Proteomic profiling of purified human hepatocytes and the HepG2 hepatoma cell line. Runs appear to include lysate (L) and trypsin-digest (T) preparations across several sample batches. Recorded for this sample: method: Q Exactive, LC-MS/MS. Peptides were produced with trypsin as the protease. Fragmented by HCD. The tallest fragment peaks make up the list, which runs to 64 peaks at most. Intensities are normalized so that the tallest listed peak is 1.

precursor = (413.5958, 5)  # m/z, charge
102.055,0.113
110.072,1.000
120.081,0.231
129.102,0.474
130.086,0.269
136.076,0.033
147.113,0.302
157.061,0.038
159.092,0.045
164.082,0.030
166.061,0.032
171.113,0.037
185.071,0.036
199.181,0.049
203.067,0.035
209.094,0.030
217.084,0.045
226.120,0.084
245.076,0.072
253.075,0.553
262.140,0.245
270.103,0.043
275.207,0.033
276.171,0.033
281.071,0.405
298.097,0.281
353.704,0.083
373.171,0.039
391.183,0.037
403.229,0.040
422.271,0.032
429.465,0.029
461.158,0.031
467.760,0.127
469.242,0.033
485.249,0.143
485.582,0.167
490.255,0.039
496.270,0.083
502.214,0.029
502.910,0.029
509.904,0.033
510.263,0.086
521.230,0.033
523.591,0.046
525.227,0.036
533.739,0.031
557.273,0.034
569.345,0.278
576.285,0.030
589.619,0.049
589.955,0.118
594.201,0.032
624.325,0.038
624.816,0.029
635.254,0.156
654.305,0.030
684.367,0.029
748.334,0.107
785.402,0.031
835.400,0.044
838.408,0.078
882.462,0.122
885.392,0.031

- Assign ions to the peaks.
  - 102.055: immonium E
- 110.072: immonium H
- 129.102: y1-H2O
- 130.086: y1-NH3
- 147.113: y1
- 171.113: internal-VA
- 217.084: internal-TD
- 245.076: internal-DE
- 262.140: y2
- 270.103: a2
- 298.097: b2
- 373.171: y3-H2O
- 391.183: y3
- 485.249: y12+++
- 485.582: y12+++ M+1
- 502.214: y4-H2O
- 523.591: y13+++
- 525.227: b9-NH3++
- 533.739: b9++
- 557.273: y14+++
- 576.285: y10-NH3++
- 589.619: y15+++
- 635.254: y5
- 748.334: y6
- 835.400: y14++
- 885.392: y7

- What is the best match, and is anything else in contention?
  C(cam)HPTDERVALHLDEEDK (high, 99%)

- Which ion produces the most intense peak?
  Peak m/z 110.072 -> immonium H: the immonium ion of histidine.

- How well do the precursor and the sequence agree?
  The computed m/z is 413.5948; the error is therefore +2.3 ppm.

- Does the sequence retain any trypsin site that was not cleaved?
  The peptide has 1, after R7.